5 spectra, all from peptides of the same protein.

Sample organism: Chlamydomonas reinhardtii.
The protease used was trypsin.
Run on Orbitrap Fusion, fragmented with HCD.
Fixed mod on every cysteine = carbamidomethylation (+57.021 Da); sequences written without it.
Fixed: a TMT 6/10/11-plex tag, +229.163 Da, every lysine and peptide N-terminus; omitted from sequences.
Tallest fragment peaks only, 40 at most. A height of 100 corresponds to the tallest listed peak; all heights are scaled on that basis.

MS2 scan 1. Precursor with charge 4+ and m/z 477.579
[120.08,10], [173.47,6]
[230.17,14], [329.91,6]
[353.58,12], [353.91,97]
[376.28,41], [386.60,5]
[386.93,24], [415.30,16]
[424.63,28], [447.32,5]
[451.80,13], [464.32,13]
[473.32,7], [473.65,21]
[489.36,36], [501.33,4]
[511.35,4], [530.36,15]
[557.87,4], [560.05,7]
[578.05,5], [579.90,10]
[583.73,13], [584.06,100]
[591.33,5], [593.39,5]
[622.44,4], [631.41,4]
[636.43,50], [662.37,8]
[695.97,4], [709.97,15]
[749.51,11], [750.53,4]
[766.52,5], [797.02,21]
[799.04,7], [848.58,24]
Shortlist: {"KKDVLFLK": "98%"}
Fragment annotation:
[120.08,10] "imm. F", [173.47,6] "unassigned"
[230.17,14] "whole tag", [329.91,6] "unassigned"
[353.58,12] "unassigned", [353.91,97] "b3^3+"
[376.28,41] "y1", [386.60,5] "unassigned"
[386.93,24] "b4^3+", [415.30,16] "unassigned"
[424.63,28] "b5^3+", [447.32,5] "unassigned"
[451.80,13] "unassigned", [464.32,13] "unassigned"
[473.32,7] "p-NH3^4+", [473.65,21] "b6^3+"
[489.36,36] "y2", [501.33,4] "unassigned"
[511.35,4] "b7^3+", [530.36,15] "b3^2+"
[557.87,4] "unassigned", [560.05,7] "unassigned"
[578.05,5] "unassigned", [579.90,10] "b4^2+"
[583.73,13] "unassigned", [584.06,100] "unassigned"
[591.33,5] "unassigned", [593.39,5] "unassigned"
[622.44,4] "unassigned", [631.41,4] "unassigned"
[636.43,50] "y3", [662.37,8] "unassigned"
[695.97,4] "unassigned", [709.97,15] "b6^2+"
[749.51,11] "y4", [750.53,4] "unassigned"
[766.52,5] "b7^2+", [797.02,21] "unassigned"
[799.04,7] "unassigned", [848.58,24] "y5"

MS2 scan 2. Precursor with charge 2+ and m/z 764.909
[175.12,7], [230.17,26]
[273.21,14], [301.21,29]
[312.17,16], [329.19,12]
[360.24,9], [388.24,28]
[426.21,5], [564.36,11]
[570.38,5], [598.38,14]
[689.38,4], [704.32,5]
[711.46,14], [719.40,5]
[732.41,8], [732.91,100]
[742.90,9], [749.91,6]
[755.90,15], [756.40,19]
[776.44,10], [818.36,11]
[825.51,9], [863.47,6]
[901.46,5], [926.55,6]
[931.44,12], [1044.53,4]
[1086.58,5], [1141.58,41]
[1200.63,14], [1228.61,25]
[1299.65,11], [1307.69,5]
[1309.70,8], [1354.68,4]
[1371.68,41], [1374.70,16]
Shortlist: {"ASPILNTCNPGR": "99%"}
Fragment annotation:
[175.12,7] "y1", [230.17,26] "whole tag"
[273.21,14] "a1", [301.21,29] "b1"
[312.17,16] "y3-NH3", [329.19,12] "y3"
[360.24,9] "a2", [388.24,28] "b2"
[426.21,5] "y4-NH3", [564.36,11] "unassigned"
[570.38,5] "a4", [598.38,14] "b4"
[689.38,4] "unassigned", [704.32,5] "y6"
[711.46,14] "b5", [719.40,5] "unassigned"
[732.41,8] "unassigned", [732.91,100] "unassigned"
[742.90,9] "unassigned", [749.91,6] "unassigned"
[755.90,15] "p-H2O^2+", [756.40,19] "p-NH3^2+"
[776.44,10] "unassigned", [818.36,11] "y7"
[825.51,9] "b6", [863.47,6] "unassigned"
[901.46,5] "unassigned", [926.55,6] "b7"
[931.44,12] "y8", [1044.53,4] "y9"
[1086.58,5] "b8", [1141.58,41] "y10"
[1200.63,14] "b9", [1228.61,25] "y11"
[1299.65,11] "unassigned", [1307.69,5] "unassigned"
[1309.70,8] "unassigned", [1354.68,4] "unassigned"
[1371.68,41] "unassigned", [1374.70,16] "unassigned"

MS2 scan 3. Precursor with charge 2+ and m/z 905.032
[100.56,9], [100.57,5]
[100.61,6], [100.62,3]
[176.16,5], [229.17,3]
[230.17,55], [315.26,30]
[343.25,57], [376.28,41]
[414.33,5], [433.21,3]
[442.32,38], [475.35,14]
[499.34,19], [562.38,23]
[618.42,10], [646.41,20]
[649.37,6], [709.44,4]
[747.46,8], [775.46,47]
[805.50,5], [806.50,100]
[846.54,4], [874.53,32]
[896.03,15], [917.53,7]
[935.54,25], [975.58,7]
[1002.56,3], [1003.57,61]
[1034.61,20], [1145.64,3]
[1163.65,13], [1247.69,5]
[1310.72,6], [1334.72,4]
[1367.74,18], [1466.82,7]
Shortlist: {"IVGFEVEPFSVK": "99%"}
Fragment annotation:
[100.56,9] "unassigned", [100.57,5] "unassigned"
[100.61,6] "unassigned", [100.62,3] "unassigned"
[176.16,5] "unassigned", [229.17,3] "unassigned"
[230.17,55] "whole tag", [315.26,30] "a1"
[343.25,57] "b1", [376.28,41] "y1"
[414.33,5] "a2", [433.21,3] "int VGFE"
[442.32,38] "b2", [475.35,14] "y2"
[499.34,19] "b3", [562.38,23] "y3"
[618.42,10] "a4", [646.41,20] "b4"
[649.37,6] "unassigned", [709.44,4] "y4"
[747.46,8] "a5", [775.46,47] "b5"
[805.50,5] "unassigned", [806.50,100] "y5"
[846.54,4] "unassigned", [874.53,32] "b6"
[896.03,15] "p-H2O^2+", [917.53,7] "y6-H2O"
[935.54,25] "y6", [975.58,7] "a7"
[1002.56,3] "unassigned", [1003.57,61] "b7"
[1034.61,20] "y7", [1145.64,3] "y8-H2O"
[1163.65,13] "y8", [1247.69,5] "b9"
[1310.72,6] "y9", [1334.72,4] "b10"
[1367.74,18] "y10", [1466.82,7] "y11"

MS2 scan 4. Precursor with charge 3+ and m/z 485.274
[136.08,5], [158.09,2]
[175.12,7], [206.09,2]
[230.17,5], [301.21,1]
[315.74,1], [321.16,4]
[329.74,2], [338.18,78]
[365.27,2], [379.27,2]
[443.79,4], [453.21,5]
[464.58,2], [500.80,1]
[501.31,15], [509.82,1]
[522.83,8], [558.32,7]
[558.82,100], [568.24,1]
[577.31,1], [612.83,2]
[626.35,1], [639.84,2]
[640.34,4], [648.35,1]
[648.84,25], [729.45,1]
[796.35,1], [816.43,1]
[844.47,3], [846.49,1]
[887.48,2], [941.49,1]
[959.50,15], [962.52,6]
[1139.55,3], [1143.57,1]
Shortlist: {"AKVEDDYR": "99%"}
Fragment annotation:
[136.08,5] "imm. Y", [158.09,2] "y1-NH3"
[175.12,7] "y1", [206.09,2] "unassigned"
[230.17,5] "whole tag", [301.21,1] "b1"
[315.74,1] "unassigned", [321.16,4] "y2-NH3"
[329.74,2] "b2^2+", [338.18,78] "y2"
[365.27,2] "unassigned", [379.27,2] "b3^2+"
[443.79,4] "b4^2+", [453.21,5] "y3"
[464.58,2] "unassigned", [500.80,1] "unassigned"
[501.31,15] "b5^2+", [509.82,1] "unassigned"
[522.83,8] "unassigned", [558.32,7] "unassigned"
[558.82,100] "b6^2+", [568.24,1] "y4"
[577.31,1] "y7^2+", [612.83,2] "unassigned"
[626.35,1] "unassigned", [639.84,2] "unassigned"
[640.34,4] "unassigned", [648.35,1] "unassigned"
[648.84,25] "unassigned", [729.45,1] "unassigned"
[796.35,1] "y6", [816.43,1] "unassigned"
[844.47,3] "unassigned", [846.49,1] "unassigned"
[887.48,2] "unassigned", [941.49,1] "unassigned"
[959.50,15] "unassigned", [962.52,6] "unassigned"
[1139.55,3] "unassigned", [1143.57,1] "unassigned"

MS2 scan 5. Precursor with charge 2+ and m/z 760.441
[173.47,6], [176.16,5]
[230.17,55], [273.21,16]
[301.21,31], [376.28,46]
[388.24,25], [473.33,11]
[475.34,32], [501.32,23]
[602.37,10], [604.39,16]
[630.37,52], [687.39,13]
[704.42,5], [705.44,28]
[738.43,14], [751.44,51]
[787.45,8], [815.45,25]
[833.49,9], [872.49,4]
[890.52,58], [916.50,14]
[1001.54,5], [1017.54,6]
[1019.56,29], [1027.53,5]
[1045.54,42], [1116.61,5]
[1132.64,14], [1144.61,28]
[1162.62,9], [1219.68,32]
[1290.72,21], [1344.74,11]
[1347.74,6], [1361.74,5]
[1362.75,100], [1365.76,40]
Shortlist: {"ASLEGQTEVK": "99%"}
Fragment annotation:
[173.47,6] "unassigned", [176.16,5] "unassigned"
[230.17,55] "whole tag", [273.21,16] "a1"
[301.21,31] "b1", [376.28,46] "y1"
[388.24,25] "b2", [473.33,11] "a3"
[475.34,32] "y2", [501.32,23] "b3"
[602.37,10] "a4", [604.39,16] "y3"
[630.37,52] "b4", [687.39,13] "b5"
[704.42,5] "unassigned", [705.44,28] "y4"
[738.43,14] "unassigned", [751.44,51] "p-H2O^2+"
[787.45,8] "a6", [815.45,25] "b6"
[833.49,9] "y5", [872.49,4] "unassigned"
[890.52,58] "y6", [916.50,14] "b7"
[1001.54,5] "unassigned", [1017.54,6] "a8"
[1019.56,29] "y7", [1027.53,5] "b8-H2O"
[1045.54,42] "b8", [1116.61,5] "a9"
[1132.64,14] "y8", [1144.61,28] "b9"
[1162.62,9] "unassigned", [1219.68,32] "y9"
[1290.72,21] "unassigned", [1344.74,11] "unassigned"
[1347.74,6] "unassigned", [1361.74,5] "unassigned"
[1362.75,100] "unassigned", [1365.76,40] "unassigned"

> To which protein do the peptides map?
Transmembrane 9 superfamily member (CHLRE_10g439850v5, A8IIL1).

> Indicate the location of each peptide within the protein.
KKDVLFLK (33-40), AKVEDDYR (116-123), ASLEGQTEVK (161-170), IVGFEVEPFSVK (194-205), ASPILNTCNPGR (215-226).

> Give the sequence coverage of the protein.
Coverage = 50/639 residues = 8%.